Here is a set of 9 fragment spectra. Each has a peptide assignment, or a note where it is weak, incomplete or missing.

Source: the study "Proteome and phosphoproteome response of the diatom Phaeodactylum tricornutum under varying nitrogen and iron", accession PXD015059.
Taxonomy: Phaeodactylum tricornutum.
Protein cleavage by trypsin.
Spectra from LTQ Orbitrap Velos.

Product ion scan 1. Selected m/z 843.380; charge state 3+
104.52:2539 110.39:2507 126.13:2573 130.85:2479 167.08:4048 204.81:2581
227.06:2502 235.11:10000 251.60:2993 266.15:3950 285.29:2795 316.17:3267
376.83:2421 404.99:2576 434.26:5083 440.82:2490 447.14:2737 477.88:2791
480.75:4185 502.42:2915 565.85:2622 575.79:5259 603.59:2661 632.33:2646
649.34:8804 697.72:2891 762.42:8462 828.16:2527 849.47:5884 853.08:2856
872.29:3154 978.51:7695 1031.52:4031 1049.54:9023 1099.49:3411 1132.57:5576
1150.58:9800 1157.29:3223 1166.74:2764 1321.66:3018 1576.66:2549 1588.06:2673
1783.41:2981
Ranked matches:
- [+304.2054]-EQSLSEATPSVSTANSTSNS[+79.9663]F - 50%
- [+304.2054]-EQSLSEATPSVSTANSTS[+79.9663]NSF - 10%
- [+304.2054]-EQSLSEATPS[+79.9663]VSTANSTSNSF - 10%
- [+304.2054]-EQSLSEATPSVSTANS[+79.9663]TSNSF - 5%
Marked peaks (best match): 235.11 -> y2-H3PO4, 434.26 -> b1, 632.33 -> b3-NH3, 649.34 -> b3, 762.42 -> b4, 849.47 -> b5, 978.51 -> b6, 1031.52 -> b7-H2O, 1049.54 -> b7, 1132.57 -> b8-H2O, 1150.58 -> b8

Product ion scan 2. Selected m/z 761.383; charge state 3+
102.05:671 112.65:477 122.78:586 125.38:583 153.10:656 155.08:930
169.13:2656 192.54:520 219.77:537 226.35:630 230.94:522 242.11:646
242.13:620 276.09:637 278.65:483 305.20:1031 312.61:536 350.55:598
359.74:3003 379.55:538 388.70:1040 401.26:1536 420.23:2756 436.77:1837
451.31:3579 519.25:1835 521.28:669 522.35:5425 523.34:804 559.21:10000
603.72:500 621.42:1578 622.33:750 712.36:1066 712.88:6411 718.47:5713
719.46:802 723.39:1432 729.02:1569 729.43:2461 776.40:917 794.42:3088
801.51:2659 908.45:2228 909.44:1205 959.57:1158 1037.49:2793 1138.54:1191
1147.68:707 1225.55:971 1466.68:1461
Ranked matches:
- [+304.2054]-DTTTANETSSAT[+79.9663]PVAK[+304.2054] - 95%
Marked peaks: 102.05 -> immonium E, 359.74 -> y4++, 401.26 -> y5-H3PO4++, 420.23 -> b1, 436.77 -> y6-H3PO4++, 451.31 -> y1, 521.28 -> b2, 522.35 -> y2, 621.42 -> y3, 622.33 -> b3, 718.47 -> y4, 776.40 -> b5-H2O, 794.42 -> b5, 801.51 -> y5-H3PO4, 908.45 -> b6, 959.57 -> y7-H3PO4, 1037.49 -> b7, 1138.54 -> b8, 1466.68 -> b12-H3PO4

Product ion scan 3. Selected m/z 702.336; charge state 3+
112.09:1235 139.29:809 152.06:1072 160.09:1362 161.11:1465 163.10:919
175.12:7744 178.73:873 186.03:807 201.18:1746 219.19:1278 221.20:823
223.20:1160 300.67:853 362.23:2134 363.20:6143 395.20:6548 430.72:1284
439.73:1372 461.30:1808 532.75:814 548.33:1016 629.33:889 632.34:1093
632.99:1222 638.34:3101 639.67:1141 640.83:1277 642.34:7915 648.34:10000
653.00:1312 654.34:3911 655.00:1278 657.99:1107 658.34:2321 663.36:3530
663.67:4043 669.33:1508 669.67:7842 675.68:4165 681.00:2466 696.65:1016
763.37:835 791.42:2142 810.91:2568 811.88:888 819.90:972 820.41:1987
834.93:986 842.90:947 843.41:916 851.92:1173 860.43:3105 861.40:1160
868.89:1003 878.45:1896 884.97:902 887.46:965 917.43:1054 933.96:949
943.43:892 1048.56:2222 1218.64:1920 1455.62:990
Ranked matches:
- [+304.2054]-GVSDQSVAST[+79.9663]PVRM[+15.9949]DR - 80%
- [+304.2054]-GVSDQSVAS[+79.9663]TPVRM[+15.9949]DR - 20%
Marked peaks (best match): 112.09 -> immonium R-NH3, 175.12 -> y1, 362.23 -> b1, 363.20 -> y6-CH4SO++, 395.20 -> y6++, 461.30 -> b2, 548.33 -> b3, 663.36 -> b4, 669.67 -> precursor-H3PO4+++, 681.00 -> precursor-CH4SO+++, 696.65 -> precursor-NH3+++, 791.42 -> b5, 860.43 -> b6-H2O, 878.45 -> b6, 1048.56 -> b8

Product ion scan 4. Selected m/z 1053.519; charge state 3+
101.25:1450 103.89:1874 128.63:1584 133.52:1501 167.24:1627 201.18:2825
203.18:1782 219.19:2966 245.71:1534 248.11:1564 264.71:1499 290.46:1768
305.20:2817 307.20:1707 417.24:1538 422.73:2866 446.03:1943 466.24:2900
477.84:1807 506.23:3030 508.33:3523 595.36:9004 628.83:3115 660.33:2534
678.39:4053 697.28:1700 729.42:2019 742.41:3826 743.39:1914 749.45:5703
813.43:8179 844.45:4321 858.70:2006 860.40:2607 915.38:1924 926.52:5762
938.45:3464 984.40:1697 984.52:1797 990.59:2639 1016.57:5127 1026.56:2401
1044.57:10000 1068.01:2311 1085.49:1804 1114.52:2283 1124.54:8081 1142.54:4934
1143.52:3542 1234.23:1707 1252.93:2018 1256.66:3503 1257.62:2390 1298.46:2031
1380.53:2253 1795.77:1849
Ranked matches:
- [+304.2054]-RAQS[+79.9663]DSIPDATSGM[+15.9949]SSLQLAM[+15.9949]SGK[+304.2054] - 85%
Marked peaks: 422.73 -> b5-H3PO4++, 466.24 -> b6-H3PO4++, 506.23 -> b6-H2O++, 508.33 -> y2, 595.36 -> y3, 628.83 -> b9-H3PO4++, 729.42 -> b4-H3PO4, 742.41 -> y4, 813.43 -> y5, 844.45 -> b5-H3PO4, 860.40 -> b14-H3PO4++, 926.52 -> y6, 1044.57 -> b7-H3PO4, 1068.01 -> b18-H3PO4++, 1124.54 -> b7-H2O, 1142.54 -> b7, 1256.66 -> b9-H3PO4

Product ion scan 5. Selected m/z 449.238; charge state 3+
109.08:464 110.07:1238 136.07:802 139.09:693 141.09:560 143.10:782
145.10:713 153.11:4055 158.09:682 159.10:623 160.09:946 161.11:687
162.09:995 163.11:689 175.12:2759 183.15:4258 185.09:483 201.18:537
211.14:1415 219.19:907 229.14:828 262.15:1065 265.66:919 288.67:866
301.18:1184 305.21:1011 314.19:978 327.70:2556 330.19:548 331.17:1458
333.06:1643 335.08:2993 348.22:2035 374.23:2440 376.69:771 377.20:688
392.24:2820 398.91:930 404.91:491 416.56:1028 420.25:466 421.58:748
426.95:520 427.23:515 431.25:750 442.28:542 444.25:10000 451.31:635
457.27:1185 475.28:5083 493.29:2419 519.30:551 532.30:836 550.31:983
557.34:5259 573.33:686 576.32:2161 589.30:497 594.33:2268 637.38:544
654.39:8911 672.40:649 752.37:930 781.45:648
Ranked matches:
- [+304.2054]-STTPIIS[+79.9663]SR - 70%
- [+304.2054]-STTPIISS[+79.9663]R - 25%
Marked peaks (best match): 158.09 -> y1-NH3, 175.12 -> y1, 183.15 -> int. PI-CO, 211.14 -> int. PI, 262.15 -> y2, 305.21 -> tag ion, 327.70 -> y6-H3PO4++, 331.17 -> y3-H3PO4, 376.69 -> y6++, 392.24 -> b1, 444.25 -> y4-H3PO4, 475.28 -> b2-H2O, 493.29 -> b2, 557.34 -> y5-H3PO4, 576.32 -> b3-H2O, 594.33 -> b3, 654.39 -> y6-H3PO4, 752.37 -> y6

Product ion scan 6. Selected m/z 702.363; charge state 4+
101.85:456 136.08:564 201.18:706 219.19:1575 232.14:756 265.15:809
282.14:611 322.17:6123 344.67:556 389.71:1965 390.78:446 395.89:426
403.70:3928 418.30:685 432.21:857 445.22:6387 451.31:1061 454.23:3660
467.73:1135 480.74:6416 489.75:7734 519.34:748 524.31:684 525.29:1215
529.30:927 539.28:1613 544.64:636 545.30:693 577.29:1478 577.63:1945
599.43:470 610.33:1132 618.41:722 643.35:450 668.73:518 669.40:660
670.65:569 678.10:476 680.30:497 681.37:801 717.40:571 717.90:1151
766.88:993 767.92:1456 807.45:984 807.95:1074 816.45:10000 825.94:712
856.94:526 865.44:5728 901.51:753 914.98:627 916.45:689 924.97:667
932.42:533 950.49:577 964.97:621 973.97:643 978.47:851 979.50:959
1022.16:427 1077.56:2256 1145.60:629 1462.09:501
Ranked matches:
- [+304.2054]-SHNYTAVPTTIGDS[+79.9663]NSK[+304.2054]LGR - 55%
- [+304.2054]-SHNYTAVPTTIGDSNS[+79.9663]K[+304.2054]LGR - 45%
Marked peaks (best match): 136.08 -> immonium Y, 232.14 -> y2, 265.15 -> b2++, 322.17 -> b3++, 403.70 -> b4++, 445.22 -> b5-H2O++, 454.23 -> b5++, 480.74 -> b6-H2O++, 489.75 -> b6++, 524.31 -> y7-H3PO4++, 529.30 -> b2, 539.28 -> b7++, 577.29 -> y13+++, 577.63 -> y13+++ isotope, 610.33 -> y9-H3PO4++, 643.35 -> b3, 717.40 -> y11-H3PO4++, 767.92 -> y12-H3PO4++, 816.45 -> y13-H3PO4++, 856.94 -> y13-NH3++, 865.44 -> y13++, 901.51 -> y15-H3PO4++, 914.98 -> y14++, 950.49 -> y15++, 978.47 -> b6, 1077.56 -> b7, 1145.60 -> y7

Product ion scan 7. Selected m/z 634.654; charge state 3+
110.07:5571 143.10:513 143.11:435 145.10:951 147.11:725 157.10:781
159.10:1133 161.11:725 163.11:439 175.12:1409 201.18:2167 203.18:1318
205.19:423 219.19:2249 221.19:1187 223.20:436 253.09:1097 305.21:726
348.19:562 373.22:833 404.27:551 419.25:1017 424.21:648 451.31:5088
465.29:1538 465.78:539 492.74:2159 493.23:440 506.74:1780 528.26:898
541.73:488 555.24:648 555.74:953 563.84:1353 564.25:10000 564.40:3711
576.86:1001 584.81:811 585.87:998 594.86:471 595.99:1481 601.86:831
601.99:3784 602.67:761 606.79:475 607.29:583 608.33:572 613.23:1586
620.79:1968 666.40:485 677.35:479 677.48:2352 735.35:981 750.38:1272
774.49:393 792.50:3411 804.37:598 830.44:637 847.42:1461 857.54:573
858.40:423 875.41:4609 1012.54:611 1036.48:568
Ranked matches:
- [+304.2054]-NNSDS[+79.9663]AHDLLK[+304.2054] - 90%
- [+304.2054]-NNS[+79.9663]DSAHDLLK[+304.2054] - 5%
Marked peaks (best match): 110.07 -> immonium H, 253.09 -> int. HD, 419.25 -> b1, 451.31 -> y1, 465.29 -> y5++, 506.74 -> b7-H3PO4++, 564.25 -> b8-H3PO4++, 564.40 -> y2, 601.99 -> precursor-H3PO4+++, 613.23 -> b8++, 620.79 -> b9-H3PO4++, 677.48 -> y3, 735.35 -> b4, 774.49 -> y4-H2O, 792.50 -> y4, 804.37 -> b5-H3PO4, 875.41 -> b6-H3PO4

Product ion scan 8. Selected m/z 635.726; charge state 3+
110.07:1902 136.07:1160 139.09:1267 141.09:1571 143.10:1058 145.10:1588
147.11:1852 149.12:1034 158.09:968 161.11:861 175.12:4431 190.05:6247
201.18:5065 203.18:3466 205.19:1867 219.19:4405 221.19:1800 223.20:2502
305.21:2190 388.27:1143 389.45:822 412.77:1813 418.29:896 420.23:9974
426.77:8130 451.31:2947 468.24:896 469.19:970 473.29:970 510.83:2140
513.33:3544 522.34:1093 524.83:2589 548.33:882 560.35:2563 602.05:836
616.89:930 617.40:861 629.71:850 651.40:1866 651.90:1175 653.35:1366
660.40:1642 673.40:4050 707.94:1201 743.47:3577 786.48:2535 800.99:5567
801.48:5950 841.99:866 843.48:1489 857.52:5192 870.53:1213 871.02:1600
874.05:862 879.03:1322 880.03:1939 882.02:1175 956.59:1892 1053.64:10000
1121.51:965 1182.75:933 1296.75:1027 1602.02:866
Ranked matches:
- [+304.2054]-DK[+304.2054]PVALSIVQAR - 99%
Marked peaks: 158.09 -> y1-NH3, 175.12 -> y1, 420.23 -> b1, 426.77 -> b2++, 473.29 -> y4, 524.83 -> b4++, 560.35 -> b5++, 616.89 -> b6++, 651.40 -> b7-H2O++, 651.90 -> b7-NH3++, 660.40 -> b7++, 673.40 -> y6, 707.94 -> b8-H2O++, 743.47 -> y11++, 786.48 -> y7, 857.52 -> y8, 956.59 -> y9, 1053.64 -> y10

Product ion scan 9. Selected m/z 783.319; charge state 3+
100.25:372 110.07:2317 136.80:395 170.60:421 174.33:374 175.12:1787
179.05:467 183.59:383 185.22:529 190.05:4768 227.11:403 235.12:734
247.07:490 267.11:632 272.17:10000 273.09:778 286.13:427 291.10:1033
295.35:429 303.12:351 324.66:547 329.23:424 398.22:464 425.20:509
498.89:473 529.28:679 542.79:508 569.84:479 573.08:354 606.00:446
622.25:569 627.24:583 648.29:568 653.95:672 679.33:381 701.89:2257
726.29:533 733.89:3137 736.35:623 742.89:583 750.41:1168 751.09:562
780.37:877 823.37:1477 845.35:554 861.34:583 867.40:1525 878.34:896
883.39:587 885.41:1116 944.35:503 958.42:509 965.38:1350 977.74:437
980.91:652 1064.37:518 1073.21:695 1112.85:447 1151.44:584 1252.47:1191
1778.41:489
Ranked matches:
- [+42.0106]-M[+15.9949]TPPHEEDSSTLSGGHSTS[+79.9663]PR - 90%
- [+42.0106]-M[+15.9949]TPPHEEDSSTLSGGHS[+79.9663]TSPR - 5%
Marked peaks (best match): 110.07 -> immonium H, 175.12 -> y1, 190.05 -> b1, 235.12 -> int. PH, 267.11 -> int. HE, 272.17 -> y2, 273.09 -> b2-H2O, 291.10 -> b2, 529.28 -> y5-H3PO4, 622.25 -> b5, 627.24 -> y5, 726.29 -> y14-NH3++, 780.37 -> y8-H3PO4, 861.34 -> y8-NH3, 867.40 -> y9-H3PO4, 878.34 -> y8, 883.39 -> y17-H3PO4++, 965.38 -> y9, 980.91 -> y18++, 1151.44 -> b10-H2O, 1252.47 -> b11-H2O